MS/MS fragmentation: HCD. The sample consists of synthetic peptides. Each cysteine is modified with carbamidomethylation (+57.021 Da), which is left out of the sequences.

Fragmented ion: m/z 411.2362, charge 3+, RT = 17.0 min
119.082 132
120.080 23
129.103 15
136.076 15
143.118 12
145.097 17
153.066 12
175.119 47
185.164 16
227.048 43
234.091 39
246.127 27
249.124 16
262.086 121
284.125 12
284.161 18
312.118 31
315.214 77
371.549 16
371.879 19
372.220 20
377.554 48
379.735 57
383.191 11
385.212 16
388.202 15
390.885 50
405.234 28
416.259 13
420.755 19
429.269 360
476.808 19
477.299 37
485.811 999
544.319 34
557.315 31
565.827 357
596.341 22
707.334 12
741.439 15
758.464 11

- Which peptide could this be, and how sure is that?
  {"TCIVEGKRLR": "99%"}

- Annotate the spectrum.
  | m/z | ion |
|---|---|
| 485.811 | y8++ |
| 429.269 | y7++ |
| 565.827 | y9++ |
| 262.086 | b2+ |
| 315.214 | y5++ |
| 379.735 | y6++ |
| 377.554 | y9+++ |
| 175.119 | y1+ |
| 234.091 | a2+ |
| 477.299 | y8-NH3++ |
| 557.315 | y9-NH3++ |
| 405.234 | precursor-H2O+++ |
| 476.808 | y8-H2O++ |
| 420.755 | y7-NH3++ |
| 741.439 | y6-NH3+ |
| 758.464 | y6+ |